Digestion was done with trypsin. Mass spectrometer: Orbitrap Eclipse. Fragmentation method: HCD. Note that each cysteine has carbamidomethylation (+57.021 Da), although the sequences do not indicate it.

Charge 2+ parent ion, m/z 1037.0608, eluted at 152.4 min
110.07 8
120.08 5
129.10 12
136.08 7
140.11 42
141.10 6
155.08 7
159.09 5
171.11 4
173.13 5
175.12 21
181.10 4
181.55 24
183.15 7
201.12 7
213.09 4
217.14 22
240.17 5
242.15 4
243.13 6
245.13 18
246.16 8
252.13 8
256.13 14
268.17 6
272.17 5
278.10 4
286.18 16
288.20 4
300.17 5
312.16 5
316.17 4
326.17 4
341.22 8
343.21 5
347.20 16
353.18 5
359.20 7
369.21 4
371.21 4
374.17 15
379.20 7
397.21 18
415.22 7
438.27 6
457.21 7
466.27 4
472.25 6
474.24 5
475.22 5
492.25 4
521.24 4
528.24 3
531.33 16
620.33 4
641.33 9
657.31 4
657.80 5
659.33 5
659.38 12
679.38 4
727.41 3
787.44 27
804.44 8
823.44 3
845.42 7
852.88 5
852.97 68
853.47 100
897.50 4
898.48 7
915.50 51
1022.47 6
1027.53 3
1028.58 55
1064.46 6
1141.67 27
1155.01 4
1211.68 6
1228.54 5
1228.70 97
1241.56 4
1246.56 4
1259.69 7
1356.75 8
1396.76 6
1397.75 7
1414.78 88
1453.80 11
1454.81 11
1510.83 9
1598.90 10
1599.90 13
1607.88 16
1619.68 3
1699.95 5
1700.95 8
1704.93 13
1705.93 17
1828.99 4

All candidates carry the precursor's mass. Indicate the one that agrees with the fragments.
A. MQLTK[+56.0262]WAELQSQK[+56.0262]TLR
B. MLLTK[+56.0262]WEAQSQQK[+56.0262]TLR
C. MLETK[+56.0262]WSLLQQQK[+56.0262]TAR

Candidate C, MLETK[+56.0262]WSLLQQQK[+56.0262]TAR.

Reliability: probable
What each peak is: 159.09 [immonium W] | 173.13 [int(SL-28)] | 175.12 [y1] | 201.12 [int(SL)] | 217.14 [a2] | 242.15 [int(LQ)] | 243.13 [int(LE)] | 245.13 [b2] | 246.16 [y2] | 268.17 [int(TK[+56.0262]-18)] | 286.18 [int(TK[+56.0262])] | 343.21 [int(K[+56.0262]W-28)] | 347.20 [y3] | 371.21 [int(K[+56.0262]W)] | 374.17 [b3] | 397.21 [int(ETK[+56.0262]-18)] | 415.22 [int(ETK[+56.0262])] | 457.21 [b4-18] | 472.25 [int(TK[+56.0262]W)] | 475.22 [b4] | 531.33 [y4] | 641.33 [b5-18] | 659.38 [y5] | 787.44 [y6] | 845.42 [b6] | 897.50 [y7-18] | 898.48 [y7-17] | 915.50 [y7] | 1027.53 [b8-18] | 1028.58 [y8] | 1141.67 [y9] | 1211.68 [y10-17] | 1228.70 [y10] | 1396.76 [y11-18] | 1397.75 [y11-17] | 1414.78 [y11] | 1598.90 [y12] | 1599.90 [y12 isotope] | 1699.95 [y13] | 1700.95 [y13 isotope] | 1828.99 [y14]